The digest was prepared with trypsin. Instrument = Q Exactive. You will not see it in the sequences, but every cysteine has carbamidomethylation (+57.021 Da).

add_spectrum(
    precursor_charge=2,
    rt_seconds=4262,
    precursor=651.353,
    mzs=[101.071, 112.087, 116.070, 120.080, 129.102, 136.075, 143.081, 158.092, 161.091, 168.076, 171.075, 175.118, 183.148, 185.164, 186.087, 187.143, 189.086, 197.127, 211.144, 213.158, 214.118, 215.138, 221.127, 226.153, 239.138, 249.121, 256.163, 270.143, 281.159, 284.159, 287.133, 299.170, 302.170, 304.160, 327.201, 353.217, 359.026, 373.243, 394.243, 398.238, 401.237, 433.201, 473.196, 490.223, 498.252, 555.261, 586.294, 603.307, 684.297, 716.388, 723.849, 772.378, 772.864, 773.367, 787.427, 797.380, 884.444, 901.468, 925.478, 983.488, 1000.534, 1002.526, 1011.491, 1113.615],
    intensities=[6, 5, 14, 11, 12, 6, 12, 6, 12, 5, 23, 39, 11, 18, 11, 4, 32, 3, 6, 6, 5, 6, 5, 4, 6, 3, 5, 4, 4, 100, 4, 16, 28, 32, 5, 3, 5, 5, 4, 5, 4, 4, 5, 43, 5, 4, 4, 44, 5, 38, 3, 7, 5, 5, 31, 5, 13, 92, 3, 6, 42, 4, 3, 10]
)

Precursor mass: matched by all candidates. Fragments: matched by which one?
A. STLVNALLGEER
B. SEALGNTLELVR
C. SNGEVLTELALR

A, sequence STLVNALLGEER.

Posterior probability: 99%
Matched peaks: 175.12 = y1+, 304.16 = y2+, 433.20 = y3+, 490.22 = y4+, 603.31 = y5+, 716.39 = y6+, 787.43 = y7+, 901.47 = y8+, 1000.53 = y9+, 1113.62 = y10+, 189.09 = b2+, 302.17 = b3+, 401.24 = b4+, 158.09 = y1-NH3+, 287.13 = y2-NH3+, 473.20 = y4-NH3+, 884.44 = y8-NH3+, 171.08 = b2-H2O+, 284.16 = b3-H2O+, 498.25 = b5-NH3+, 161.09 = a2+, 373.24 = a4+, 185.16 = int. LV-CO, 187.14 = int. TL-CO, 197.13 = int. TL-H2O, 213.16 = int. LV, 214.12 = int. VN, 215.14 = int. TL, 327.20 = int. LVN, 398.24 = int. LVNA, 112.09 = imm(R-NH3)
Likely co-fragmented peptide: QGILPLTFADPKDYDKIEQHDR (4+), giving 186.09 = b2+, 299.17 = b3+, 555.26 = y4+, 684.30 = y5+, 797.38 = y6+, 925.48 = y7+